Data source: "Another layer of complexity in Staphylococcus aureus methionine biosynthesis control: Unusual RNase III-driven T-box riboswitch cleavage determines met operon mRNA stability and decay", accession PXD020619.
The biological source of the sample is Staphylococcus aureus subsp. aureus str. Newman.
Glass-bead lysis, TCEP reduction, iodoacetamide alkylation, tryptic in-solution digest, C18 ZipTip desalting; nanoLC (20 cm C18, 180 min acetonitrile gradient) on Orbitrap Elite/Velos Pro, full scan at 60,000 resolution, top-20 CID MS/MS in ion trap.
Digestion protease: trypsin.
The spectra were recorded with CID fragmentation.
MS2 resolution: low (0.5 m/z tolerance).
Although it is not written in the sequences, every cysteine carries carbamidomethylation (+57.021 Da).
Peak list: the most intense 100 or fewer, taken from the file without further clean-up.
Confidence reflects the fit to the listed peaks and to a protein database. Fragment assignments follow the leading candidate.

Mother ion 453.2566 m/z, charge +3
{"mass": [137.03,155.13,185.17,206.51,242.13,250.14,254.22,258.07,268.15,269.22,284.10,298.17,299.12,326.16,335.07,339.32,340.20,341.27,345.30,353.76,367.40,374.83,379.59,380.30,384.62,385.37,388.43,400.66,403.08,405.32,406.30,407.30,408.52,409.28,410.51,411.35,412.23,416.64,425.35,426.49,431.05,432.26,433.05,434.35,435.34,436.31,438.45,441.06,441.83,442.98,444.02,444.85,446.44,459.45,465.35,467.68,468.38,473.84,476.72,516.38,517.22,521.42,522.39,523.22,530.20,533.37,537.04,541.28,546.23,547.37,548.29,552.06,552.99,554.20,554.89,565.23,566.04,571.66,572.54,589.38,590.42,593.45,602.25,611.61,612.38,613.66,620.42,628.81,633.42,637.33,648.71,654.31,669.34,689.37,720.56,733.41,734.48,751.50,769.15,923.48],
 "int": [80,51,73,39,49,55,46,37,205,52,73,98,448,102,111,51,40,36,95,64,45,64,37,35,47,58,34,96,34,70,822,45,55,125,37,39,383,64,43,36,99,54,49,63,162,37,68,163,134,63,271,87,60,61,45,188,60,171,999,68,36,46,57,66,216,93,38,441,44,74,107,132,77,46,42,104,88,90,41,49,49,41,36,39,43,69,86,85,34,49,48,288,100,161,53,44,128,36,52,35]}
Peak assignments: 185.17 [y1 +R[Label:13C(6)15N(4)]]; 242.13 [y2 +G]; 299.12 [y3 +G]; 412.23 [y4 +L]; 541.28 [y5 +E]; 669.34 [y6 +Q]; 335.07 [y6(2+)]; 476.72 [y9(2+) +PGE]; 250.14 [b2 +K[Label:13C(6)15N(2)]I]; 406.30 [b4 +GV]; 689.37 [b7 +PGE]; 345.30 [b7(2+)]; 409.28 [b8(2+) +Q]; 473.84 [b9(2+) +E]; 530.20 [b10(2+) +L]; 523.22 [y5-H2O]; 326.16 [y6-H2O(2+)]; 467.68 [y9-H2O(2+)]; 407.30 [b4 isotope]
Rank 1: K[Label:13C(6)15N(2)]IGVPGEQELGGR[Label:13C(6)15N(4)]
Probability correct: 50%
Other candidates: K[Label:13C(6)15N(2)]LGVPGEQELGGR[Label:13C(6)15N(4)] (50%)
Observed mass: 1356.748 Da